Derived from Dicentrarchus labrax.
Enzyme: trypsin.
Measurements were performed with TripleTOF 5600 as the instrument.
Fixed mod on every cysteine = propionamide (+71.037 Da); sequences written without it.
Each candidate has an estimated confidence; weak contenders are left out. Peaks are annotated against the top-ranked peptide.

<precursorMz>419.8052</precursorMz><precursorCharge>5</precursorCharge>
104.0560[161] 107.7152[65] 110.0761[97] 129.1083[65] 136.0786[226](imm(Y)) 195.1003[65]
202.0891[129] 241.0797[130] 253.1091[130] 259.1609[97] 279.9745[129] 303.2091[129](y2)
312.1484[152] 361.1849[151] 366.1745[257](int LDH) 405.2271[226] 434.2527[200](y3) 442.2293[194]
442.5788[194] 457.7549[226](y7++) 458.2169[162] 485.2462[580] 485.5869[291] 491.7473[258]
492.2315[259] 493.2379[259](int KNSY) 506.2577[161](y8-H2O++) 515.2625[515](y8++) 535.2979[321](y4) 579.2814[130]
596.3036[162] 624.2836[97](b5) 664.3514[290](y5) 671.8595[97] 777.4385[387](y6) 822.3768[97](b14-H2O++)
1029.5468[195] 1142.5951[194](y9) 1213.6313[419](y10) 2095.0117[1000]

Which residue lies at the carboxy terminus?
Arginine, R.

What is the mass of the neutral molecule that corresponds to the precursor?
That works out to 2093.990 Da: (m/z − 1.00728) × 5.

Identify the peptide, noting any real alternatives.
1. MKNSYEEALDHLETMKR (confidence 0.99)

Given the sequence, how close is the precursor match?
The theoretical m/z is 419.8048, which gives an error of +1.1 ppm.

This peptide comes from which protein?
Myosin heavy chain, fast skeletal muscle (LOC127353475, A0A8P4GDD8), residues 1479 to 1495; number of other genes with the same peptide: 8.

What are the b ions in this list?
b5.

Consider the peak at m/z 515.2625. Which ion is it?
The peak at m/z 515.2625 is y8++: the last 8 residues (DHLETMKR), charge 2+.